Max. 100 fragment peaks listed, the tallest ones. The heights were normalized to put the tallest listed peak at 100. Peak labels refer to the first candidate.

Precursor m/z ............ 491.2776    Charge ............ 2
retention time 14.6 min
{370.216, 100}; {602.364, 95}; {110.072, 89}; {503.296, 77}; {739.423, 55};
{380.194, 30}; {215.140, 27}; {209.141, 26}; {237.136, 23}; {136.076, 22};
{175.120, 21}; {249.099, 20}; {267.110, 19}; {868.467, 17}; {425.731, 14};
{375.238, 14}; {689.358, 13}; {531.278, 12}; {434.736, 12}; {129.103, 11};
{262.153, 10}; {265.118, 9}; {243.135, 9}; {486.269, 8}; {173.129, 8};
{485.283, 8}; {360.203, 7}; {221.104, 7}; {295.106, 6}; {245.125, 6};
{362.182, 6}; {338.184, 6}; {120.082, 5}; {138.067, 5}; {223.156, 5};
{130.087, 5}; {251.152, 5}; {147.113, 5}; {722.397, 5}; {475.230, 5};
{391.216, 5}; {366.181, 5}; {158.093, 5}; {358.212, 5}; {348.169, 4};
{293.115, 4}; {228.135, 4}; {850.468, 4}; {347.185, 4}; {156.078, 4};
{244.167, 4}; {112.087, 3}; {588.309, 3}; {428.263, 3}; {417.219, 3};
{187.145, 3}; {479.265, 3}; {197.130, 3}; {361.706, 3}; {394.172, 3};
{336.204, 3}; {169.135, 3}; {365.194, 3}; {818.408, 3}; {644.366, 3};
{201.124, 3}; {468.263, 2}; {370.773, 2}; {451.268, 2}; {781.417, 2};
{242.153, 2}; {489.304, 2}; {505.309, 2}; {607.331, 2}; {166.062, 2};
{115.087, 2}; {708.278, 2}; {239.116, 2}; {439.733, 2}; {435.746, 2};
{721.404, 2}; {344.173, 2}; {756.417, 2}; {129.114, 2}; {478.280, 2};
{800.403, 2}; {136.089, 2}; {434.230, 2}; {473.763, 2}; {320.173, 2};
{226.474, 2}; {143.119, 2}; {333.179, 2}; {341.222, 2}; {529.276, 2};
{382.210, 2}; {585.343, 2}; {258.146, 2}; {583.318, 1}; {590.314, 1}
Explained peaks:
y1 +R 175.120
y2 +S 262.153
y3 +L 375.238
y4 +Q 503.296
y5 +V 602.364
y6 +H 739.423
y6^2+ 370.216
y7 +E 868.467
y7^2+ 434.736
b2 +IE 243.135
b3 +H 380.194
b4 +V 479.265
y1-17 158.093
y2-17 245.125
y3-17 358.212
y4-18 485.283
y4-17 486.269
y5-17 585.343
y6-17 722.397
y6-17^2+ 361.706
y7-18^2+ 425.731
b3-18 362.182
a2 215.140
HV-28 internal 209.141
VQ internal 228.135
HV internal 237.136
EH-28 internal 239.116
QL internal 242.153
EH-18 internal 249.099
EH internal 267.110
VQL internal 341.222
EHV-18 internal 348.169
HVQ internal 365.194
EHV internal 366.181
HVQL internal 478.280
Imm-H 110.072
Imm-R-17 112.087
Imm-R 129.114
Match: IEHVQLSR
ID confidence: 0.99
Next best: nothing close
Formula: C42H72N14O13; Mass error: +0.3 ppm; Cleavages seen: 7 of 7; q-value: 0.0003; Observed mass: 980.541 Da; Stretches of unproven order: none
Likely also present: TVHIPTGEK (2+, m/z 491.27): y1 147.113, b2 201.124, y3 333.179, b3 338.184, b4 451.268, y5 531.278, y6 644.366

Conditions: The peptides come from proteins digested with trypsin. The fragmentation method was HCD.